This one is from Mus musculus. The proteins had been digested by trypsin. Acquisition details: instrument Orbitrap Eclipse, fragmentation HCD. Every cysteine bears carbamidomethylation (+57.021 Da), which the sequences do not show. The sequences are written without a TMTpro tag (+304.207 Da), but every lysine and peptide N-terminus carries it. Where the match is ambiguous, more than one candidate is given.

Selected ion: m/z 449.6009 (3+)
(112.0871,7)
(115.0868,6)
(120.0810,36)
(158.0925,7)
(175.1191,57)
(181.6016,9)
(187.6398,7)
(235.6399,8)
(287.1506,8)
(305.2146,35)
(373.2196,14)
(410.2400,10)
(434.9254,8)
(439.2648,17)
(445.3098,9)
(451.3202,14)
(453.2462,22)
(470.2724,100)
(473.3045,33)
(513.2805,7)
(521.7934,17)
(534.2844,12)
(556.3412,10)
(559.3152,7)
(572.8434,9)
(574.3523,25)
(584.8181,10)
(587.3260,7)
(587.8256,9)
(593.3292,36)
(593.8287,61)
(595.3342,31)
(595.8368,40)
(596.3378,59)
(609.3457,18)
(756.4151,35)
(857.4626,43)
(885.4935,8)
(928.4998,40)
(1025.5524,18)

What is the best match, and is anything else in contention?
PATFRPPTR
Confidence: 0.99

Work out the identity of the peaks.
y(4) 470.2724; y(1) 175.1191; y(7)-NH3 857.4626; y(8)-NH3 928.4998; imm(F) 120.0810; y(6)-NH3 756.4151; intact tag 305.2146; b(2) 473.3045; b(3) 574.3523; y(4)-NH3 453.2462; y(5)-NH3 609.3457; b(5)²⁺ 439.2648; y(3) 373.2196; b(3)-H2O 556.3412; a(2) 445.3098; y(4)²⁺ 235.6399; y(1)-NH3 158.0925; imm(R-NH3) 112.0871

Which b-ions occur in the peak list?
b2, b3 and b5.

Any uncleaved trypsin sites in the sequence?
No missed sites.